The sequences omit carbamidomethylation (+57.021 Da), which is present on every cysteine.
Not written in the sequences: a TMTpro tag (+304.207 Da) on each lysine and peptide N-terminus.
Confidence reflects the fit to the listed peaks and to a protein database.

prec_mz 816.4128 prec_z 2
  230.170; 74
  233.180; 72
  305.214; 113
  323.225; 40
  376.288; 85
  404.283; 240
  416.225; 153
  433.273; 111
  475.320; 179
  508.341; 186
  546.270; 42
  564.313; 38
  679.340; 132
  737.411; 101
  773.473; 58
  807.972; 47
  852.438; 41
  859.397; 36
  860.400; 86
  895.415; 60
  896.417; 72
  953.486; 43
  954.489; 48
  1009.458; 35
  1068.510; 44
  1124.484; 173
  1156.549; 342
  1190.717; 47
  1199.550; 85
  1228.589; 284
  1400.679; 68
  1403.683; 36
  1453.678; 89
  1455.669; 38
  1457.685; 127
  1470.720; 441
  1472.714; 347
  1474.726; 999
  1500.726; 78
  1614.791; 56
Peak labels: 508.341: y2 +GK | 737.411: y4 +ND | 852.438: y5 +N(deam) | 953.486: y6 +T | 1068.510: y7 +D | 1199.550: y8 +M | 433.273: b1 +Q | 564.313: b2 +M | 679.340: b3 +D | 895.415: b5 +TN(deam) | 1009.458: b6 +N | 1124.484: b7 +D | 305.214: intact tag | 954.489: y6+i
Ranked matches:
* QMDTN(deam)NDGK, probability 0.99
Chemical formula: C54[13C]14H112N14[15N]4O25S
Monoisotopic mass: 1630.8118 Da
Share of listed intensity explained: 23%
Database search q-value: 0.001
Neutral mass: 1630.811 Da

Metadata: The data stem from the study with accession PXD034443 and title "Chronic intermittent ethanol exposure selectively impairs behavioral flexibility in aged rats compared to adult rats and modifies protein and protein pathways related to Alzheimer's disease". Sample organism: Rattus norvegicus. Conditions of this sample: material: hippocampus; time: aged (70 weeks old at start); tmt mix: ethanol gavage and water gavage rats; fraction: 15. Protein digestion was performed with trypsin. Spectra from Q Exactive HF.